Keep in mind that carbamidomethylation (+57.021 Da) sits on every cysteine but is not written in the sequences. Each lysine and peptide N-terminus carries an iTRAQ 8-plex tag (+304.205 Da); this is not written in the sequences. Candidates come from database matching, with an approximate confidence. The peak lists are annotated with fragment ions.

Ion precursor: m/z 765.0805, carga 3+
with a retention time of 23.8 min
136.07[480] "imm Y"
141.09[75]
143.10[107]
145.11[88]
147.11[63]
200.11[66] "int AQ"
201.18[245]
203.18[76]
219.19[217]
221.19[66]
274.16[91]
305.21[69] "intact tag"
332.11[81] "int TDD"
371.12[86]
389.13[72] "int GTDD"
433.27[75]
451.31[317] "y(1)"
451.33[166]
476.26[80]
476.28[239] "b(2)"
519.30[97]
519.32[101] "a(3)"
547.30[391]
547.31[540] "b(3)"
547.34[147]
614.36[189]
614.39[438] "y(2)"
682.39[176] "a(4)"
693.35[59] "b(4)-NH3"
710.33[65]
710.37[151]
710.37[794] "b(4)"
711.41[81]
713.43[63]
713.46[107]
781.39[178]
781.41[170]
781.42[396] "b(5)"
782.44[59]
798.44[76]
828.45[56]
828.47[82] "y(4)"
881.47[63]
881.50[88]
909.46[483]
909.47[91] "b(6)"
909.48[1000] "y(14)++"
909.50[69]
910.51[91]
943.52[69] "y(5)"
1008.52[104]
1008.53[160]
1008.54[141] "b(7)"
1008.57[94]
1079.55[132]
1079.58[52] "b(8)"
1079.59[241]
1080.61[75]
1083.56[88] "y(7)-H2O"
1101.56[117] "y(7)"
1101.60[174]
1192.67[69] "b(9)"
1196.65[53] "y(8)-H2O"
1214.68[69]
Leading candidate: GNAYAQVAIGTDDVYK
Posterior probability: 99%
Modifications: only the fixed ones; Molecular formula: C88[13C]14H161N25[15N]2O32; Monoisotopic mass: 2292.2211 Da; Error: -0.6 ppm; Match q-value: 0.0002; Species: Arachis hypogaea; Order not fixed by the main ion series: G1-N2, G10-T11, D13-V14

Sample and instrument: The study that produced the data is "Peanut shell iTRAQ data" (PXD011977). Organism(s): Arachis hypogaea. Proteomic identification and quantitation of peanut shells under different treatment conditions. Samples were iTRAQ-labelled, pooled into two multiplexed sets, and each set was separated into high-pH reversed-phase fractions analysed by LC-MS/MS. Recorded for this sample: run type: fraction series; material: shell; extract: high-pH reversed-phase peptide fraction; itraq channels: mixed treatment conditions. Proteins were proteolysed with trypsin. Spectra were acquired on TripleTOF 5600.